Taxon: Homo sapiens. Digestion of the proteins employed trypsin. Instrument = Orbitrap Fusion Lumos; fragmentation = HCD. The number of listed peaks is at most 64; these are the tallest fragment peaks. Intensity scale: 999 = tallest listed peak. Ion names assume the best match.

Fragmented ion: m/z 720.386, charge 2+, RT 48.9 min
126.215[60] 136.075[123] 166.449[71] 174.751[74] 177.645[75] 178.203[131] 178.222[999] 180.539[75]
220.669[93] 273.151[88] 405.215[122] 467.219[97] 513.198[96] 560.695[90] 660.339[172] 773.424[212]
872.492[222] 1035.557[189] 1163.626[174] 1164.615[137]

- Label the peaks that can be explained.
  660.339 is y4, 773.424 is y5, 872.492 is y6, 1035.557 is y7, 1163.626 is y8, 405.215 is b3, 136.075 is imm Y

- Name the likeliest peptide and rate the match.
  IYQYVINK[GG]ER (99%)

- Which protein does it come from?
  CTP synthase 1 (CTPS1, P17812), residues 93 to 102.

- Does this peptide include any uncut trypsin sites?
  Zero.

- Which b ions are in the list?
  b3.

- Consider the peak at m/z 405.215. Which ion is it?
  The ion b3 gives the peak at m/z 405.215; it corresponds to the first 3 residues (IYQ), charge 1+.